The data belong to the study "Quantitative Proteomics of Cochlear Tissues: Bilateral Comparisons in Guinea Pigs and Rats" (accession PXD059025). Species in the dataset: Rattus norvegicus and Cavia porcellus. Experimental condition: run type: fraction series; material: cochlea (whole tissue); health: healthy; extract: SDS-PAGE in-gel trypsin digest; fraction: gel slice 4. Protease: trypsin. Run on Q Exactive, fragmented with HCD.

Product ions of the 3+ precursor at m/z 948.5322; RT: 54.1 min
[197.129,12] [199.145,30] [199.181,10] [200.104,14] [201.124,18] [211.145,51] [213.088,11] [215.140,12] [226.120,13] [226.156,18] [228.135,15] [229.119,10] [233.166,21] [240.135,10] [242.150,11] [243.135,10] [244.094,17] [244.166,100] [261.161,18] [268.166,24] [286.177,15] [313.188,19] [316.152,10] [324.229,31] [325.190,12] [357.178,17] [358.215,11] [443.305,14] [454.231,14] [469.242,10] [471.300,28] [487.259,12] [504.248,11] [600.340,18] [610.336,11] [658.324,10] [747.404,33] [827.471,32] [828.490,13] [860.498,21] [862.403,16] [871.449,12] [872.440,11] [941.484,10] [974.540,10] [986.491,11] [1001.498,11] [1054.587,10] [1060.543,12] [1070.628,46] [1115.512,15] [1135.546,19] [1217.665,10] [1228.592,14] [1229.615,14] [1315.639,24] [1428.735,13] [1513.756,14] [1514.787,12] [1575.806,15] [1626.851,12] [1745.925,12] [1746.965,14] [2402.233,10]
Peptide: VVSLDENFRPLNELFPLIFIQDPK
Confidence: 0.90
Runners-up: none close
Modifications: none; Monoisotopic mass: 2842.5269 Da; Error: +16.8 ppm; Share of listed intensity explained: 45%; Cleavages seen: 11 of 23; Observed mass: 2842.575 Da; Residues whose order the peaks leave open: L4-R9, P10-E13, P16-L17, Q21-D22, P23-K24
Fragment matches:
- y2, 244.17
- y4, 487.26
- y5, 600.34
- y6, 747.40
- y7, 860.50
- y9, 1070.63
- b2, 199.15
- b3, 286.18
- b9, 1060.54
- b13, 1513.76
- b14, 1626.85
- y2-H2O, 226.16
- y4-H2O, 469.24
- b3-H2O, 268.17
- internal-SLD, 316.15
- internal-PLI, 324.23
- internal-PLN, 325.19
- internal-LNE, 357.18
- internal-LFP, 358.22
- internal-PLNE, 454.23
- internal-LFPL, 471.30
- internal-NELF, 504.25